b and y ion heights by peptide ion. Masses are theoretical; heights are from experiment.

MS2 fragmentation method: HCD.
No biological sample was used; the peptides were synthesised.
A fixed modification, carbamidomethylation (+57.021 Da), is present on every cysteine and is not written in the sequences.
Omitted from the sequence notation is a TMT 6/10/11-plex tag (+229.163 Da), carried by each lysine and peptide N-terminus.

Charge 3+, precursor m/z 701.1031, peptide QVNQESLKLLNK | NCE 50
358.229 100 b1
376.276 23 y1
457.297 29 b2
490.319 22 y2
571.340 27 b3
603.403 15 y3
693.411 3 b8++
699.399 15 b4
716.487 11 y4
828.441 20 b5
915.473 15 b6
1028.557 9 b7

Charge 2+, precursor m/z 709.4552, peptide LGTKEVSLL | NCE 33
245.186 2 y2
343.254 21 b1
400.276 4 b2
429.794 9 b4++
494.316 44 b5++
501.323 2 b3
543.850 61 b6++
587.366 96 b7++
643.908 100 b8++
917.587 3 y6
1018.635 3 y7
1075.656 18 y8
1086.692 2 b6

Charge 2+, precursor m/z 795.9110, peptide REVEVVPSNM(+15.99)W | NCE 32
205.097 7 y1
352.133 9 y2
386.271 3 b1
421.750 6 b5++
466.175 4 y3
471.285 15 b6++
515.314 3 b2
519.811 7 b7++
553.208 2 y4
563.327 8 b8++
614.382 3 b3
620.348 34 b9++
650.260 34 y5
693.866 21 b10++
743.425 25 b4
749.329 3 y6
842.493 42 b5
941.562 100 b6
1038.615 2 b7
1125.646 7 b8
1239.689 20 b9
1386.725 2 b10

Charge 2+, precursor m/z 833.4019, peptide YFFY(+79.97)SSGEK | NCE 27
376.276 64 y1
393.234 100 b1
505.318 9 y2
540.302 56 b2
562.340 20 y3
637.289 5 y8++
649.372 13 y4
687.370 17 b3
736.404 21 y5
930.400 12 b4
979.434 16 y6
1017.432 5 b5
1104.464 4 b6
1126.502 28 y7
1161.486 3 b7
1273.570 34 y8
1290.528 17 b8

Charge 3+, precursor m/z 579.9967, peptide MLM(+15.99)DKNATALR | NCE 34
175.119 14 y1
361.211 5 b1
501.816 19 y7++
559.330 100 y8++
725.894 5 b9++
782.436 2 b10++

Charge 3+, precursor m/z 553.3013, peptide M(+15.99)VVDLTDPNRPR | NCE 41
175.119 8 y1
214.640 1 y3++
271.662 2 y4++
272.172 9 y2
320.188 100 y5++
377.206 4 b1
377.701 2 y6++
476.274 4 b2
484.767 10 y8++
542.316 2 y4
575.342 1 b3
639.369 12 y5
641.349 2 y11++
690.369 5 b4
855.443 1 y7

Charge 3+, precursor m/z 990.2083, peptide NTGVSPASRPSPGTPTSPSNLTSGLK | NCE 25
344.213 63 b1
376.276 95 y1
445.261 56 b2
489.360 12 y2
502.282 19 b3
546.381 44 y3
550.307 86 b9++
573.340 28 y9++
601.351 72 b4
616.856 14 y10++
633.413 49 y4
642.349 42 b11++
688.383 70 b5
715.906 51 y12++
719.386 12 b13++
734.461 65 y5
769.910 84 b14++
843.467 35 y15++
847.545 16 y6
856.473 7 b7
868.960 37 b16++
912.476 100 b17++
935.510 35 y17++
943.505 12 b8
961.588 14 y7
1004.518 16 b19++
1048.620 7 y8
1057.076 14 y19++
1061.540 37 b20++
1099.606 12 b9
1118.082 42 b21++
1141.121 67 y21++
1145.673 49 y9
1168.606 35 b22++
1184.637 67 y22++
1212.122 21 b23++
1232.705 14 y10
1234.171 14 y23++
1240.633 19 b24++
1262.682 42 y24++
1283.691 14 b11
1297.175 40 b25++
1313.206 33 y25++
1430.805 30 y12
1538.812 12 b14
1870.012 7 y17

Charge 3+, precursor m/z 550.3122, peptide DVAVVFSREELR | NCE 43
175.119 56 y1
288.203 59 y2
345.197 30 b1
351.698 2 y5++
395.214 3 y6++
417.246 10 y3
444.266 39 b2
468.749 3 y7++
515.303 100 b3
518.283 3 y8++
546.288 11 y4
552.324 6 b8++
567.817 2 y9++
603.336 9 y10++
614.371 58 b4
616.845 4 b9++
652.870 16 y11++
681.367 12 b10++
713.440 16 b5
737.909 2 b11++
789.421 1 y6
860.508 2 b6
936.490 1 y7
947.540 1 b7
1035.558 1 y8

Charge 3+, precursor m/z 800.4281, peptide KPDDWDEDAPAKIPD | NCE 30
231.098 23 y2
294.218 9 b1++
344.182 4 y3
400.258 47 b3++
435.268 20 y6++
457.771 77 b4++
470.787 1 y7++
550.811 5 b5++
587.428 10 b1
608.324 47 b6++
672.845 16 b7++
701.440 6 y4
730.359 100 b8++
765.877 63 b9++
772.477 5 y5
799.508 3 b3
814.404 4 b10++
849.922 5 b11++
869.529 33 y6
914.535 4 b4
940.567 16 y7
1028.551 5 b12++
1055.593 5 y8
1085.093 6 b13++
1184.636 6 y9
1299.663 1 y10
1459.711 4 b8
1485.742 4 y11
1530.748 4 b9
1600.769 3 y12

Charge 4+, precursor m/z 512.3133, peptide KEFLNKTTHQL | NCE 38
132.102 6 y1
260.160 6 y2
294.218 3 b1++
358.739 11 b2++
397.219 5 y3
432.273 16 b3++
483.313 19 b6+++
488.815 11 b4++
516.995 40 b7+++
545.837 6 b5++
550.678 100 b8+++
596.364 46 b9+++
724.466 3 b6++
774.990 5 b7++
825.513 10 b8++